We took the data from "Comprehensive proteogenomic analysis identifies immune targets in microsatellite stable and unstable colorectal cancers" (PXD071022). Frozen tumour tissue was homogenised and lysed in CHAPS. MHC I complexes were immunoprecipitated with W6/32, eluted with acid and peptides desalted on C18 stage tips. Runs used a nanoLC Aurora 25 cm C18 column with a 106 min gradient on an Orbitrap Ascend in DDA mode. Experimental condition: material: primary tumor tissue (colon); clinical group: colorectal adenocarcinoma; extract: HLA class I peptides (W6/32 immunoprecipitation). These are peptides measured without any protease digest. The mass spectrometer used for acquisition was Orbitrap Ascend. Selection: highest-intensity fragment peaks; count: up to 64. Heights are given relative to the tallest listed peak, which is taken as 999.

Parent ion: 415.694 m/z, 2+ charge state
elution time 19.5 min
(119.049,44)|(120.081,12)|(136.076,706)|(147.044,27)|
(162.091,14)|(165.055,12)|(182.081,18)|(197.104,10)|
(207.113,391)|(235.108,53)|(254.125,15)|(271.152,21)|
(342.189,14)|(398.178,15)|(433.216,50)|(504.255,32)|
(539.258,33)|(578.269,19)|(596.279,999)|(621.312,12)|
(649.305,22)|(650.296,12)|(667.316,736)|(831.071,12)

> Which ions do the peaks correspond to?
182.08 y1+ +Y, 539.26 y5+, 596.28 y6+ +G, 667.32 y7+ +A, 235.11 b2+ +YA, 649.31 b7+, 578.27 y6-H2O+, 650.30 y7-NH3+, 207.11 a2+, 621.31 a7+, 271.15 internal GGR, 342.19 internal AGGR, 136.08 imm(Y)

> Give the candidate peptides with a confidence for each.
YAGGRGSY
Estimated confidence: 0.99
Other possibilities: -

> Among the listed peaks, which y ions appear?
y1, y5, y6 and y7.